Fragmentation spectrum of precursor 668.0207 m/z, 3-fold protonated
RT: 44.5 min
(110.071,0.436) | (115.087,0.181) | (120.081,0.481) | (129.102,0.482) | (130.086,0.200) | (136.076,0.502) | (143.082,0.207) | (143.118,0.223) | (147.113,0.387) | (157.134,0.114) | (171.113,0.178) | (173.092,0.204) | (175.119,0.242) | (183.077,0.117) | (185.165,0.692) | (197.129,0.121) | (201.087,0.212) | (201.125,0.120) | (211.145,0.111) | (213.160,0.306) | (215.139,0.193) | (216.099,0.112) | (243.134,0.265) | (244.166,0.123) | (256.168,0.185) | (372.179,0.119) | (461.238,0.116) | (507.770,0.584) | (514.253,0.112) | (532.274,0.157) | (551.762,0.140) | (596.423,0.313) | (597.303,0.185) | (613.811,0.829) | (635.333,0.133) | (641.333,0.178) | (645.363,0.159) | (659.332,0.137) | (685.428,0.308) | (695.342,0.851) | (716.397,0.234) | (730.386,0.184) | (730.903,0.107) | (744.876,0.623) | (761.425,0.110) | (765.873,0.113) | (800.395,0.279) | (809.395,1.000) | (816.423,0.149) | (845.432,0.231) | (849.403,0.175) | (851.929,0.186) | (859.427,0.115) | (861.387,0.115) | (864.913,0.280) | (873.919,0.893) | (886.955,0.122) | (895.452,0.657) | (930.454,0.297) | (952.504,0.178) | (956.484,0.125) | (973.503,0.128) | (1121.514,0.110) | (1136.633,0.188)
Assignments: 185.165 = a2, 895.452 = y16++, 129.102 = y1-H2O, 110.071 = immonium H, 147.113 = y1, 685.428 = y6, 213.160 = b2, 130.086 = y1-NH3, 1136.633 = y10, 851.929 = y15++, 597.303 = y16+++, 730.386 = y12++, 816.423 = y14++, 659.332 = b12++, 886.955 = y16-NH3++, 216.099 = internal-SAG
Best match: VLSAGDHWSLNHPQSLIK
Assignment confidence: probable
Modifications: none
Formula: C90H140N26O26
Calculated monoisotopic mass: 2001.0432 Da
Explained intensity: 27%
Cleavages seen: 7 of 17
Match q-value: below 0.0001
Protein's organism: Mus musculus
Neutral mass: 2001.040 Da

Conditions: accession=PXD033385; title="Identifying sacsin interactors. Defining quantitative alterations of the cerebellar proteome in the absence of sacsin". The study's record names Homo sapiens and Mus musculus. Conditions of this sample: strain: C57BL/6; material: cerebellum; genotype: wild type; extract: whole tissue lysate (8 M urea); method: Orbitrap Exploris 480. enzyme=trypsin. How were the ions fragmented? By HCD.